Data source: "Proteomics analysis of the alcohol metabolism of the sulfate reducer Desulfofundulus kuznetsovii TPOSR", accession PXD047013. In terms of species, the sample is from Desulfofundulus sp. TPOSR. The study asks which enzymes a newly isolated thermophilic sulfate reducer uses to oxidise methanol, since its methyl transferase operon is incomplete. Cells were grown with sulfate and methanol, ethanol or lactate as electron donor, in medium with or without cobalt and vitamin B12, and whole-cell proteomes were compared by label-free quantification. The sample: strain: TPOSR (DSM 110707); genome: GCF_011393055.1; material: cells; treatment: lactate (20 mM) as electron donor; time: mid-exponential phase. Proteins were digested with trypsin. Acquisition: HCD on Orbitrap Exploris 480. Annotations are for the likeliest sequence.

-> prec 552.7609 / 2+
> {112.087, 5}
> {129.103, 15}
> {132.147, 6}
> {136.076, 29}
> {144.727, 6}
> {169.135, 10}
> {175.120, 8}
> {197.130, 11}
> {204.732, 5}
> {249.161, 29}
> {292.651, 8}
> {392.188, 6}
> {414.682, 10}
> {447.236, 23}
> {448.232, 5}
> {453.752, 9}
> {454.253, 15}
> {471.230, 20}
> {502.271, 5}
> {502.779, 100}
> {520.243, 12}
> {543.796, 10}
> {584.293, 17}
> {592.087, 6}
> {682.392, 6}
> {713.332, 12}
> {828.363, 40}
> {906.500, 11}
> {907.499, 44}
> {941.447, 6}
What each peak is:
* 828.363 = y(7)
* 136.076 = Imm-Y
* 249.161 = a(2)
* 447.236 = y(4)
* 471.230 = y(8)++
* 584.293 = y(5)
* 713.332 = y(6)
* 414.682 = y(7)++
* 292.651 = y(5)++
* 175.120 = y(1)
* 392.188 = b(3)
* 941.447 = y(8)
* 112.087 = Imm-R-NH3
Hits: {"YLDEHGQSR": "near certain"}
Modified residues: none
Share of listed intensity explained: 44%
Backbone bonds with an ion: 6 of 8
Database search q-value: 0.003
From protein: Proline--tRNA ligase (proS, A0A1M6B4B7)
Measured neutral mass: 1103.507 Da
Order taken from the database: G6-S8